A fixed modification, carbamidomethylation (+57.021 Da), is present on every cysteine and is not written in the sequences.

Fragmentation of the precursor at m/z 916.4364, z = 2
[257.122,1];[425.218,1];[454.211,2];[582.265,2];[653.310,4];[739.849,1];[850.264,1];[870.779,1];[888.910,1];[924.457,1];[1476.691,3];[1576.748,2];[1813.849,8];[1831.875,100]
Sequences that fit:
1. NAAVSVNDHSALAQFCK, probability 0.90
Error: -5.5 ppm
Explained intensity: 89%
Bonds covered: 6 of 16
Protein's organism: Mus musculus
Peak assignments: 257.122 -> b3 | 425.218 -> b5-H2O | 454.211 -> y3 | 582.265 -> y4 | 653.310 -> y5 | 924.457 -> y8 | 1476.691 -> y13 | 1831.875 -> p

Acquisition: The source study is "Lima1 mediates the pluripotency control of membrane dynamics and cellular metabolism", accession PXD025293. Organism of origin: Mus musculus. The sample: treatment: proximity-dependent biotinylation of Lima1 interactors; extract: anti-biotin antibody enrichment of biotinylated peptides. Digestion of the proteins employed trypsin. Data acquired on timsTOF Pro. The software merged each recognised isotope cluster into one peak at charge 1.